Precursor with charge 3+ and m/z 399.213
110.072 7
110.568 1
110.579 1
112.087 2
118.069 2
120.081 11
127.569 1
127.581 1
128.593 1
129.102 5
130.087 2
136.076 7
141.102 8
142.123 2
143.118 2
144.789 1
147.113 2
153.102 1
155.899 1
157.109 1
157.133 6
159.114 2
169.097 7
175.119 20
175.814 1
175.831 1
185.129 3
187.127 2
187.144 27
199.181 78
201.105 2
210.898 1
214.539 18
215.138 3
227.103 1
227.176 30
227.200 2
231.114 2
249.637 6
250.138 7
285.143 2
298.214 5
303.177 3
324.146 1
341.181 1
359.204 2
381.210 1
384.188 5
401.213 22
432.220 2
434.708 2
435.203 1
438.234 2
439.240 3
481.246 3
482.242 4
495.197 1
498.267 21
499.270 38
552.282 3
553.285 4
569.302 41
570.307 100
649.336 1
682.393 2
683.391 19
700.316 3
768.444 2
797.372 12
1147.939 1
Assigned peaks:
* 110.07 = imm H
* 112.09 = imm R-NH3
* 157.11 = y1-H2O
* 175.12 = y1
* 187.14 = a2
* 215.14 = b2
* 285.14 = y4^2+
* 303.18 = y2
* 432.22 = y3
* 434.71 = y7^2+
* 482.24 = y8-H2O^2+
* 700.32 = y5
* 797.37 = y6
Sequences that fit:
- TLIAPMHEQR (high)
Modified residues: none
Monoisotopic mass: 1194.6179 Da
Share of listed intensity explained: 15%
Bond coverage: 8 of 9
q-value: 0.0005
Taxon: Mus musculus
Observed mass: 1194.617 Da
Residues whose order the peaks leave open: T1-L2

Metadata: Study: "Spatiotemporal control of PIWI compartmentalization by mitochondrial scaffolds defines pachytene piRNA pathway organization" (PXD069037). Taxon: Mus musculus. Sample details: material: testis; genotype: wild type; time: adult; extract: immunoprecipitate. The enzyme used for digestion was trypsin. Which instrument? Q Exactive. Note that fragments of known charge are reported as if singly charged.